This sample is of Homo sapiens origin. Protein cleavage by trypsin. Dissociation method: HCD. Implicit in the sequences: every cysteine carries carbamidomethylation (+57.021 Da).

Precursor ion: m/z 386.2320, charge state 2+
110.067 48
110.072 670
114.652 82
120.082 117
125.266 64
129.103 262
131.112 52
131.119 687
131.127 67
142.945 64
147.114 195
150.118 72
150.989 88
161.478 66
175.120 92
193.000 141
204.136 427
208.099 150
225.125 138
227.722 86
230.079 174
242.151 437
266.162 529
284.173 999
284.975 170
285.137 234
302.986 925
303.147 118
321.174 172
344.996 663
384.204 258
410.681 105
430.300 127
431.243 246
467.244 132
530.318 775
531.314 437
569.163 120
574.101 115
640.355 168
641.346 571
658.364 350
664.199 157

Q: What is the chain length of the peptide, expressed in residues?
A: Length: 6 residues.

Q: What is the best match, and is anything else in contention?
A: LQVFHK
Probability: 0.99
Runners-up: none

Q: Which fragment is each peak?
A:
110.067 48 ?
110.072 670 immonium H
114.652 82 ?
120.082 117 immonium F
125.266 64 ?
129.103 262 y1-18
131.112 52 ?
131.119 687 ?
131.127 67 ?
142.945 64 ?
147.114 195 y1
150.118 72 ?
150.989 88 ?
161.478 66 ?
175.120 92 ?
193.000 141 ?
204.136 427 ?
208.099 150 ?
225.125 138 b2-17
227.722 86 ?
230.079 174 ?
242.151 437 b2
266.162 529 y2-18
284.173 999 y2
284.975 170 ?
285.137 234 FH internal
302.986 925 ?
303.147 118 ?
321.174 172 y5-17^2
344.996 663 ?
384.204 258 VFH internal
410.681 105 ?
430.300 127 ?
431.243 246 y3
467.244 132 ?
530.318 775 y4
531.314 437 ?
569.163 120 ?
574.101 115 ?
640.355 168 ?
641.346 571 y5-17
658.364 350 y5
664.199 157 ?

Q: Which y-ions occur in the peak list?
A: y1, y2, y3, y4 and y5.

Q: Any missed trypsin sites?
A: Missed cleavages: none.